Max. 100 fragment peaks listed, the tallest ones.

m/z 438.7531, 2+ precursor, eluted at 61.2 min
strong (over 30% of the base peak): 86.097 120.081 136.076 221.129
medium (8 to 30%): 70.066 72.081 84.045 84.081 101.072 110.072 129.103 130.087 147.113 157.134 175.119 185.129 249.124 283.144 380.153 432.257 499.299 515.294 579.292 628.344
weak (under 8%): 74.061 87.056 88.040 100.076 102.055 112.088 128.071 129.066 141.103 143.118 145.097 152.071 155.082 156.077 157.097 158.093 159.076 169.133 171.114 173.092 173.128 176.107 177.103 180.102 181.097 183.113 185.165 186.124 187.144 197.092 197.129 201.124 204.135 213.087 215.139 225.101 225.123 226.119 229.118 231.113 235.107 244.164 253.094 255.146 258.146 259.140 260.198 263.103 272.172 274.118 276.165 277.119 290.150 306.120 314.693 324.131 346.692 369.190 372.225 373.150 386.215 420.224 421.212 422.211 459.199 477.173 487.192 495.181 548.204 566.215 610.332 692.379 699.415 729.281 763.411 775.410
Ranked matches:
1) LAIM(ox)GVTR | high
Modified residues: oxidation on M4
Intensity explained: 28%
Taxon: Caenorhabditis elegans
Observed mass: 875.492 Da
Order taken from the database: G5-V6
Peak identities: 72.081 Imm-V | 74.061 Imm-T | 86.097 Imm-L/I | 112.088 Imm-R-NH3 | 157.134 a2 | 158.093 y1-NH3 | 175.119 y1 | 185.129 b2 | 258.146 int(GVT) | 259.140 y2-NH3 | 276.165 y2 | 290.150 y5++ | 314.693 y6-CH4SO++ | 346.692 y6++ | 432.257 y4 | 515.294 y5-CH4SO | 579.292 y5 | 692.379 y6 | 699.415 y7-CH4SO | 763.411 y7
Likely interfering peptide: TFEINPR [z=2] - 249.124 b2 | 272.172 y2 | 386.215 y3 | 499.299 y4 | 628.344 y5 | 775.410 y6

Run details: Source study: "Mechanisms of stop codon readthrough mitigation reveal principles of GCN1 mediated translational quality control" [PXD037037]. Organisms in this study: Caenorhabditis elegans and Homo sapiens. Enzymatic digestion was performed using trypsin. The measurements used Q Exactive HF as the mass spectrometer and HCD for fragmentation.